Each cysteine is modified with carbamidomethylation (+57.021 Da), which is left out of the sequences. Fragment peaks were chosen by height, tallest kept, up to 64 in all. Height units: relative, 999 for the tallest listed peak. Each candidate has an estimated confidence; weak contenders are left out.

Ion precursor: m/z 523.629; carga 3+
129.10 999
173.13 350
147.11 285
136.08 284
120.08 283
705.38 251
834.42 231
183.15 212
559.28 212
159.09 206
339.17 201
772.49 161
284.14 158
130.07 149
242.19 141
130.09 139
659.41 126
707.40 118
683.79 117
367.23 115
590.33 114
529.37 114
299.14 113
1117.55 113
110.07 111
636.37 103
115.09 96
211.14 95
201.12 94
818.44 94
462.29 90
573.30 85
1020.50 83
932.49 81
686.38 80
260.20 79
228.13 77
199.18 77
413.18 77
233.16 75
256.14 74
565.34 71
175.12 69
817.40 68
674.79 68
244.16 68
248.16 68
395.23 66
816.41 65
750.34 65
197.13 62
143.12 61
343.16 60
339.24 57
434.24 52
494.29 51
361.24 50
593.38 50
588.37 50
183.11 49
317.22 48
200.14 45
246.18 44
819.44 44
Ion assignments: y1 at 147.11 | y2 at 260.20 | y3 at 361.24 | y4 at 462.29 | y6 at 705.38 | y7 at 834.42 | y8 at 1020.50 | y9 at 1117.55 | y9++ at 559.28 | b2 at 242.19 | b3 at 339.24 | y1-H2O at 129.10 | y1-NH3 at 130.09 | y7-H2O at 816.41 | y7-NH3 at 817.40 | PWE internal at 413.18 | imm. W at 159.09
Top candidate: LKPLPWENETTLK (confidence 99%)
PTMs: none
Chemical formula: C73H117N17O21
Backbone bonds with an ion: 10 of 12
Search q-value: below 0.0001
Precursor neutral mass: 1567.865 Da
Order taken from the database: L1-K2, N8-E9
Probable co-eluting peptide: SKTQQILLATQLVK (3+, m/z 524.32): y2 at 246.18 | y5 at 588.37 | y6 at 659.41 | b6 at 686.38 | y7 at 772.49

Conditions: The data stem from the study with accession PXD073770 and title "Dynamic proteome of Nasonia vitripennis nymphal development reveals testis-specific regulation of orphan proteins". Material from Nasonia vitripennis was analysed. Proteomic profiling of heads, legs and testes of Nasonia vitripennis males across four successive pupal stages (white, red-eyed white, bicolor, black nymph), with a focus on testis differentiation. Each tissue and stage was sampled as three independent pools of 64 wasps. Digestion enzyme: trypsin. The measurements were made on Q Exactive HF.